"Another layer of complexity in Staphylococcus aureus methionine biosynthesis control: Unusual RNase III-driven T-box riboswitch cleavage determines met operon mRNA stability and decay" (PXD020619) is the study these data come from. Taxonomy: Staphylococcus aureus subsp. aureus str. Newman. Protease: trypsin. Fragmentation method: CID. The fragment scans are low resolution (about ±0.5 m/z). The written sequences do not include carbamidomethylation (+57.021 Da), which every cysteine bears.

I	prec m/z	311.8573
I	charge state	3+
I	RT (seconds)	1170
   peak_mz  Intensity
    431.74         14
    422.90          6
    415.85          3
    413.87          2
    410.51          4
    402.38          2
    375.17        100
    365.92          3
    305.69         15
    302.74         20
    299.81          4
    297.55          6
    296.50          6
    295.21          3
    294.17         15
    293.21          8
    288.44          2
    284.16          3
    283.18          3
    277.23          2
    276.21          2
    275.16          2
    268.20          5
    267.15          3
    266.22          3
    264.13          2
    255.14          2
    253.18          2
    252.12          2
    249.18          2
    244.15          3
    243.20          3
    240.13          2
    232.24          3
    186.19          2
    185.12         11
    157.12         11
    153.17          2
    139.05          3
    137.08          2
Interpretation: ALSK(+8)EEIK(+8) [85%]
Theoretical neutral mass: 932.5513 Da; Intensity explained: 49%; Bond coverage: 3 of 7; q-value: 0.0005; Protein's organism: Staphylococcus aureus; Observed mass: 932.550 Da; Stretches of unproven order: S3-E6, I7-K8
Peak annotations:
157.12 → a2
185.12 → b2
268.20 → y2
375.17 → y6++
431.74 → y7++